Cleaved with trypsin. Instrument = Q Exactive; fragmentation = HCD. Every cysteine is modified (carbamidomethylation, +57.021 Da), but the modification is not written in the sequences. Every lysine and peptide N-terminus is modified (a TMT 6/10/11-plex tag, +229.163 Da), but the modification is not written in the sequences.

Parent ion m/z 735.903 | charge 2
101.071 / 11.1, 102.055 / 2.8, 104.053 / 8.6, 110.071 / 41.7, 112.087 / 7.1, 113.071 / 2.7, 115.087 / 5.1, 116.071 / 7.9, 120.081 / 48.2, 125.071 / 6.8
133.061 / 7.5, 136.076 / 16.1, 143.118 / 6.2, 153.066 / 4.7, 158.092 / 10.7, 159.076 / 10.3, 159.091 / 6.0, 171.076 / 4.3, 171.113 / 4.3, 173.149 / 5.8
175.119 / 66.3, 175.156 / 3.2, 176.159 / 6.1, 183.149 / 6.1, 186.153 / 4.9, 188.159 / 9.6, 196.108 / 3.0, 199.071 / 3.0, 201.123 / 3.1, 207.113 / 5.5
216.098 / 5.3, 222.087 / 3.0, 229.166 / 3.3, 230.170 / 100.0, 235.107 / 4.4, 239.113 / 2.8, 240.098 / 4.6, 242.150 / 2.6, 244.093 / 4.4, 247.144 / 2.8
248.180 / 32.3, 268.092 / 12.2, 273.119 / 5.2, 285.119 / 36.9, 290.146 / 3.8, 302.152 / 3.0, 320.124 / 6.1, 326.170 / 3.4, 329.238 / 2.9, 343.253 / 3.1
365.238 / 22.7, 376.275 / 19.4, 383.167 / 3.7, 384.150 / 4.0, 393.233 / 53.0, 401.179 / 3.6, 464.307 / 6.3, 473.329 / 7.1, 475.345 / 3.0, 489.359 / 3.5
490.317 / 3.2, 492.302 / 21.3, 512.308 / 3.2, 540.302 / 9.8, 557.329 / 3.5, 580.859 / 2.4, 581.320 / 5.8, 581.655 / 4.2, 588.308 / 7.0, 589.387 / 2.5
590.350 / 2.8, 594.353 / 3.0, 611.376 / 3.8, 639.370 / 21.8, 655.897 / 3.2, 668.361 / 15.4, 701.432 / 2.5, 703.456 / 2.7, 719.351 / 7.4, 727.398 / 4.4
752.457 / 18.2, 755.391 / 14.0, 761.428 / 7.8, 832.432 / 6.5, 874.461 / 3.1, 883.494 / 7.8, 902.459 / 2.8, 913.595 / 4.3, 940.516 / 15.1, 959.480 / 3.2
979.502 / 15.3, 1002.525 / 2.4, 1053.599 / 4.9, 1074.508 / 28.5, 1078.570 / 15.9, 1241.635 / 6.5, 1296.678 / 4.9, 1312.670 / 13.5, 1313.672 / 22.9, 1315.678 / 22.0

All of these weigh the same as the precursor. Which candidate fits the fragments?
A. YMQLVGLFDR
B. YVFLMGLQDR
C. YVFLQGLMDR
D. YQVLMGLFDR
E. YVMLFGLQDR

Choose B, YVFLMGLQDR. How many b and y ions match? 5 for A, 15 for B, 11 for C, 5 for D and 11 for E.

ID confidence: firm
Ion assignments: 230.17 = tag ion, 175.12 = y1, 393.23 = b1, 120.08 = Imm-F, 365.24 = a1, 639.37 = b3, 492.30 = b2, 752.46 = b4, 136.08 = Imm-Y, 1078.57 = y9, 979.50 = y8, 940.52 = b6, 101.07 = Imm-Q, 158.09 = y1-NH3, 104.05 = Imm-M, 883.49 = b5, 719.35 = y6, 112.09 = Imm-R-NH3, 588.31 = y5, 832.43 = y7, 464.31 = a2, 273.12 = y2-NH3, 1053.60 = b7, 1296.68 = b9, 611.38 = a3, 290.15 = y2, 401.18 = y3-NH3, 302.15 = internal LMG